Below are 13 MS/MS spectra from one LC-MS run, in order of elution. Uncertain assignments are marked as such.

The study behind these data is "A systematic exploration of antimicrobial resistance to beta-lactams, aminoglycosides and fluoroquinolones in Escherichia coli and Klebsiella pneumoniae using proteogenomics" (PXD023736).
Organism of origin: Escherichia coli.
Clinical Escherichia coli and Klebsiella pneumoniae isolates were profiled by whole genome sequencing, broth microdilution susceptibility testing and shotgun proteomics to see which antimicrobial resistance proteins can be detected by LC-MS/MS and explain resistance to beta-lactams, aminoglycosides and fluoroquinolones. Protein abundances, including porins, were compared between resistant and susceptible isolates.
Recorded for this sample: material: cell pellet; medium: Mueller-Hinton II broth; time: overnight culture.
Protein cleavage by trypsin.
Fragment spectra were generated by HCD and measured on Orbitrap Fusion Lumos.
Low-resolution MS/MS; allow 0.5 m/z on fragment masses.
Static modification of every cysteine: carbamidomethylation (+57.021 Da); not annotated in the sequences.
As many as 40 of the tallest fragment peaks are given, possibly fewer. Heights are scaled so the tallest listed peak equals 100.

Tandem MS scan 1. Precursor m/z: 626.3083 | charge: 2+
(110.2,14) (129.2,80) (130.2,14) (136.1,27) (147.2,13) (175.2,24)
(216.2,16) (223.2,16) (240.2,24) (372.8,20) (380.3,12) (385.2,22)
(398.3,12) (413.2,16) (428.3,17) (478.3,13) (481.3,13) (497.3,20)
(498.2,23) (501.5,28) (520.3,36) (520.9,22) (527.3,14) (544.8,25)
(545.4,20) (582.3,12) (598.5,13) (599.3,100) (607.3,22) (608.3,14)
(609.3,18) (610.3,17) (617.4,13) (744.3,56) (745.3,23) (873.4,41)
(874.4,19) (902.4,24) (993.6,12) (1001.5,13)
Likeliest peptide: YSKEHEW(kyn)LR
Assignment confidence: 0.90
Peak assignments: y1 +R 175.2, y3 +W(kyn)L 478.3, y4 +E 607.3, y5 +H 744.3, y5++ 372.8, y6 +E 873.4, y7 +K 1001.5, y7++ 501.5, y8++ +S 544.8, a2 223.2, precursor-H2O++ 617.4, imm. H 110.2, y5 13C 745.3, y6 13C 874.4

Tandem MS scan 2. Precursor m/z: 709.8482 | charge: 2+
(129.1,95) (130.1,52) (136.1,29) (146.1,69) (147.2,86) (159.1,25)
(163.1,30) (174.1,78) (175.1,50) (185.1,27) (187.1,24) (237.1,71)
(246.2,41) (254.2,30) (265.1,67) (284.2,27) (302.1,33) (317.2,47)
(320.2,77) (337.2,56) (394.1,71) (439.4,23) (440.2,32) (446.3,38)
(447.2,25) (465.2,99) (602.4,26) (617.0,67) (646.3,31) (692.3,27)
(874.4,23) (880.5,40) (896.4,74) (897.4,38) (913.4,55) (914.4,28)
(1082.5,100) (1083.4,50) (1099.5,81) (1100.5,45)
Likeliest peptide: GEPRPLTESDW(kyn)K
Assignment confidence: 0.90
Peak assignments: y1 +K 147.2, y2 +W(kyn) 337.2, y10++ 617.0, b2 +GE 187.1, b3 +P 284.2, b4 +R 440.2, b8 880.5, b10 +SD 1082.5, y1-H2O 129.1, a2 159.1, b10 13C 1083.4

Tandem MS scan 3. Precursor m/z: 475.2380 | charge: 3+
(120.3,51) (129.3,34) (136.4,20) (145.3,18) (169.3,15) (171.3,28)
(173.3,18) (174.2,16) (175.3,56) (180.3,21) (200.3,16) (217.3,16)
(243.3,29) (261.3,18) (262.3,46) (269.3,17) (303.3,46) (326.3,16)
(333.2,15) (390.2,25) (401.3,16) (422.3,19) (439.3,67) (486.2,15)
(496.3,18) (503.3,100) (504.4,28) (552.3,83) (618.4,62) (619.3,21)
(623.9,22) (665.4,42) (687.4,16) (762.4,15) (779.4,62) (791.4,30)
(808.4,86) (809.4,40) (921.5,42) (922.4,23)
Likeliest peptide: IGANM(ox)IW(kyn)DAEKR
Assignment confidence: 0.90
Peak assignments: y1 +R 175.3, y2 +K 303.3, y5 +DAE 618.4, y6 +W(kyn) 808.4, b2 +IG 171.3, y6-NH3 791.4, b10-H2O++ 552.3, b5-NH3 or y4-NH3 486.2, b5 or y4 503.3, y7 or b8 921.5, y5 13C 619.3, y6 13C 809.4

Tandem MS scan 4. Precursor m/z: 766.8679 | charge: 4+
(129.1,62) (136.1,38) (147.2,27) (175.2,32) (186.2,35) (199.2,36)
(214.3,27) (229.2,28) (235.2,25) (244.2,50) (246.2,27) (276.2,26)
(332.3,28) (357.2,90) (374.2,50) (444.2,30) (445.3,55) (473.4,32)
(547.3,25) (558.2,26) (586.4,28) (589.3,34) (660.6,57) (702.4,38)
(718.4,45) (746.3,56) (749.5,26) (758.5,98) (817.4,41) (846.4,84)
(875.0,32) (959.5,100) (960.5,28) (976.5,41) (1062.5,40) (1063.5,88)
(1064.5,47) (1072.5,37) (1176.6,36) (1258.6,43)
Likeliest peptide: LRDCAAAM(ox)GVNVTGKNDAEGAEACINAIR at M+1
Assignment confidence: 0.40
Alternative assignments: LRDCAAAM(ox)GVN(deam)VTGKNDAEGAEACINAIR, 0.20; something unlisted, 0.40
Deamidation and a 13C precursor both add about 1 Da.
Peak assignments for the first candidate: y1 +R 175.2, y4 +NAI 473.4, y5 +I 586.4, y6 +C 746.3, y7 +A 817.4, b7 758.5, b8-H2O++ 444.2, a3 357.2

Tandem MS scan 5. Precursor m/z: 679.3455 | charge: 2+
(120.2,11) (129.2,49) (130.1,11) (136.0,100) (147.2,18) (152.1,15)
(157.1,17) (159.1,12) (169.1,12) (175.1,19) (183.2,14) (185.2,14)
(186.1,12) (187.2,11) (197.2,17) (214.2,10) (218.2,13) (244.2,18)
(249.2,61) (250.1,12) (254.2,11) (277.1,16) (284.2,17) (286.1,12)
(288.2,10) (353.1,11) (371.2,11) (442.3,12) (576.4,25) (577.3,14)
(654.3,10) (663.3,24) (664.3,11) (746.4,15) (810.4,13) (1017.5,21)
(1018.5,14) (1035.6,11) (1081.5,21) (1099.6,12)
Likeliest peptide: YLGTIM(ox)SPW(kyn)AAK
Assignment confidence: 0.85
Alternative assignments: something unlisted, 0.15
Peak assignments: y1 +K 147.2, y2 +A 218.2, y5 +PW(kyn)A 576.4, y6 +S 663.3, y7 +M(ox) 810.4, y10 +GTI 1081.5, b2 +YL 277.1, y1-H2O 129.2, a2 249.2, y6 13C 664.3

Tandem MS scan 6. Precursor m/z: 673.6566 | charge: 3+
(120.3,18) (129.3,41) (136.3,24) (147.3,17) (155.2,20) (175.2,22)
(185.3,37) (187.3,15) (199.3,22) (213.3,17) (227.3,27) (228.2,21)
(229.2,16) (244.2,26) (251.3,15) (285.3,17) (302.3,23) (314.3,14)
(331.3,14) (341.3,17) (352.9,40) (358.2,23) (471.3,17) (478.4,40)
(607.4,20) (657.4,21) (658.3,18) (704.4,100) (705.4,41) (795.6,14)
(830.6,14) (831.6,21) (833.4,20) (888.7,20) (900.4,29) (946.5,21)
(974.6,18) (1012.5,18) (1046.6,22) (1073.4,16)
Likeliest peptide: AGDDAARPEW(kyn)LEPEFGVR
Assignment confidence: 0.85
Alternative assignments: something unlisted, 0.15
Peak assignments: y1 +R 175.2, y3 +GV 331.3, y4 +F 478.4, y5 +E 607.4, y6 +P 704.4, y6++ 352.9, y7 +E 833.4, y8 +L 946.5, y13++ 795.6, y15++ +DA 888.7, y17++ +GD 974.6, b2 +AG 129.3, b3 +D 244.2, b7 657.4, b10 +PEW(kyn) 1073.4, y3-NH3 314.3, imm. F 120.3, y6 13C 705.4

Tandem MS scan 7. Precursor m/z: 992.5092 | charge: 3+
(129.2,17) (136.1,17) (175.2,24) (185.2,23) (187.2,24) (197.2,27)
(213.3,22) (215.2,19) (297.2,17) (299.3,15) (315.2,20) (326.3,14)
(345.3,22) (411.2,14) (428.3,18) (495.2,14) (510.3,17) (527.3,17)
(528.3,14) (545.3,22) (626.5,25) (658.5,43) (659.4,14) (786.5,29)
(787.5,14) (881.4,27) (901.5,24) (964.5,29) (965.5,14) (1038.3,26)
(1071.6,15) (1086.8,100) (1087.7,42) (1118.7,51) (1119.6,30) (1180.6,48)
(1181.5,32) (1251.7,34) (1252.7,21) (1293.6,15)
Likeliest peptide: VLENALVPPM(ox)GESTVKLPSDAGSNITYR at M+1
Assignment confidence: 0.20
Alternative assignments: VLEN(deam)ALVPPM(ox)GESTVKLPSDAGSNITYR, 0.05; something unlisted, 0.75
Peak assignments for the first candidate: y1 +R 175.2, y8 881.4, y11 +PSD 1180.6, y12 +L 1293.6, y21++ 1118.7, b2 +VL 213.3, b5 +ENA 527.3, b5-NH3 510.3, a2 185.2, a4 428.3, imm. Y 136.1, y11 13C 1181.5

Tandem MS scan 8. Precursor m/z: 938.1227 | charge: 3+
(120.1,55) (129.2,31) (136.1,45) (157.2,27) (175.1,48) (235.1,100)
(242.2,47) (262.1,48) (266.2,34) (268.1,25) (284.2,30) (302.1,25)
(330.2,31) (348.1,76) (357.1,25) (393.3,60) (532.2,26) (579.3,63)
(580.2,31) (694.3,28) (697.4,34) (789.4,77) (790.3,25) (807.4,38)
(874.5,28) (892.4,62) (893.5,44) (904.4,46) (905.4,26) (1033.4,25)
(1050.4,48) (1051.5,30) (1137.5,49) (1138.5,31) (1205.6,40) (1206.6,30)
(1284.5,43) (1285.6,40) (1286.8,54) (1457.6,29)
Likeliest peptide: IQTEVFRLPSTCFAEEN(deam)GSIVNSGR
Assignment confidence: 0.90
Peak assignments: y1 +R 175.1, y5 532.2, y8 +GSI 789.4, y9 +N(deam) 904.4, y10 +E 1033.4, b2 +IQ 242.2, b7 874.5, y1-H2O 157.2, y3-NH3 302.1, imm. F 120.1, y9 13C 905.4

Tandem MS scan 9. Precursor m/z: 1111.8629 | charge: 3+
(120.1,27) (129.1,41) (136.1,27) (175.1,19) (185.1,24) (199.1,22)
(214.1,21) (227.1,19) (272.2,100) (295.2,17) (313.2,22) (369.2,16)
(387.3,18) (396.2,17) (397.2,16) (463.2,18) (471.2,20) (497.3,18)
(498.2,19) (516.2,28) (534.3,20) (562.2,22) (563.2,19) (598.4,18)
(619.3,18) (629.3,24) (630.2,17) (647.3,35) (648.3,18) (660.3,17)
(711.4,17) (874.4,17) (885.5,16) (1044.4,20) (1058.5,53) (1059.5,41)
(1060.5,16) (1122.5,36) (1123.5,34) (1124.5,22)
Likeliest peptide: no reliable match

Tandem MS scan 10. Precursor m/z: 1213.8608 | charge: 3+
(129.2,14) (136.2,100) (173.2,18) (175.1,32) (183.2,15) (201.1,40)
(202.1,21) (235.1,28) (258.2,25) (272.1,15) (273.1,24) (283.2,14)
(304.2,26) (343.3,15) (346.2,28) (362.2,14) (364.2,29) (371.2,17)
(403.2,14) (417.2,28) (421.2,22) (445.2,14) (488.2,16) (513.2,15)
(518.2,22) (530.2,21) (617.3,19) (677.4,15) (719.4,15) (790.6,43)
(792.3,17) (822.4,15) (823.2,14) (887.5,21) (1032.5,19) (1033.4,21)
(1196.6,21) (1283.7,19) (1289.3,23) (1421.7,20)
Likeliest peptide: EAYAADITYGTNNEYGFDYLRDNM(ox)AFSPEER at M+1
Assignment confidence: 0.35
Alternative assignments: something unlisted, 0.65
Peak assignments: y1 +R 175.1, y2 +E 304.2, y4 +PE 530.2, y5 +S 617.3, y19+++ 790.6, b2 +EA 201.1, b3 +Y 364.2, y4-NH3 513.2, y21-H2O++ 1283.7, b3-H2O 346.2, b4-H2O 417.2, b5-H2O 488.2, a2 173.2, y13++ or y20-H2O+++ 822.4, imm. Y 136.2

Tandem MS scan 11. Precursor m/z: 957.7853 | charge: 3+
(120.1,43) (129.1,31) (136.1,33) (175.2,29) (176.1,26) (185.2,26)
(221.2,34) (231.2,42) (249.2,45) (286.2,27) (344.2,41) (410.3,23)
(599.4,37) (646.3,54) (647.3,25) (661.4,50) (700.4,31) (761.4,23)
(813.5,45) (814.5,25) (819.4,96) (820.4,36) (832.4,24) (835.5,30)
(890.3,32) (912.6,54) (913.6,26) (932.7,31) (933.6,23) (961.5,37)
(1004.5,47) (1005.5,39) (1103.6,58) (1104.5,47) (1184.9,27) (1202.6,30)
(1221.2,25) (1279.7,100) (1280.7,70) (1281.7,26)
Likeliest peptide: PSTSM(ox)SADGPFNLYNAVVTAADKASANR
Assignment confidence: 0.90
Peak assignments: y1 +R 175.2, y6 646.3, y7 +D 761.4, y10 +TAA 1004.5, y11 +V 1103.6, y12 +V 1202.6, b2 +PS 185.2, b3 +T 286.2, b16++ 835.5, y8 or y16++ 832.4, imm. F 120.1, imm. Y 136.1, y6 13C 647.3, y10 13C 1005.5, y11 13C 1104.5

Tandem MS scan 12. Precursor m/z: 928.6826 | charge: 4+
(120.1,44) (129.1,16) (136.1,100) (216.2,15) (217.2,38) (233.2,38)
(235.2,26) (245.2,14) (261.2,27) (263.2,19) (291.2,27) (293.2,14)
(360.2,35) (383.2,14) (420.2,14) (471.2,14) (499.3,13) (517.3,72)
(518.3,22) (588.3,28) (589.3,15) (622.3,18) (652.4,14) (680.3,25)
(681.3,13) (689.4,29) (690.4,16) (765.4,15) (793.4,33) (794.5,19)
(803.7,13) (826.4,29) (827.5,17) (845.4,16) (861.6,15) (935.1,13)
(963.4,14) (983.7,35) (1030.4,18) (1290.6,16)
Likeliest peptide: IFANPHLPGIDDYYEPFDFDYQNLHTAPEGSK at M+1
Assignment confidence: 0.85
Alternative assignments: something unlisted, 0.15
Peak assignments: y3 +GSK 291.2, y4 +E 420.2, y5 +P 517.3, y6 +A 588.3, y7 +T 689.4, y8 +H 826.4, y15++ 861.6, y16++ +F 935.1, y17++ +P 983.7, b2 +IF 261.2, b6 680.3, b7 +L 793.4, b12 1290.6, y1-H2O 129.1, y2-H2O 216.2, y2-NH3 217.2, y5-H2O 499.3, a2 233.2, a6 652.4, a7 765.4, imm. F 120.1, imm. Y 136.1, y5 13C 518.3, b6 13C 681.3, y7 13C 690.4, b7 13C 794.5, y8 13C 827.5

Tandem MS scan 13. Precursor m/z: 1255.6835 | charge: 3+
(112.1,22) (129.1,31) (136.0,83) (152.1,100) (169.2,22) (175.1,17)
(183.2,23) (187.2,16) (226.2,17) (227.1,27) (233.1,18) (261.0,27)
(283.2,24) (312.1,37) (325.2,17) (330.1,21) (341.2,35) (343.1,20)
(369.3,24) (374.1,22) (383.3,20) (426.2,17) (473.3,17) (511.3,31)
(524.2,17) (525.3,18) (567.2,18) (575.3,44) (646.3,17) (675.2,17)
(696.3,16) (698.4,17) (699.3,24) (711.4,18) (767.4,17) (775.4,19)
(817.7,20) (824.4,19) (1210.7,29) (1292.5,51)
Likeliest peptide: KITLQN(deam)GKLNVPENPIIPYIEGDGIGVDVTPAM(ox)LK at M+1
Assignment confidence: 0.50
Alternative assignments: KITLQNGKLN(deam)VPENPIIPYIEGDGIGVDVTPAM(ox)LK at M+1, 0.05; something unlisted, 0.45
Peak assignments for the first candidate: y5 575.3, y7 +VT 775.4, y10++ +GVD 524.2, b3 +KIT 343.1, b6 +LQN(deam) 699.3, b11 1210.7, b15++ 824.4, y1-H2O 129.1, b3-H2O 325.2, imm. Y 136.0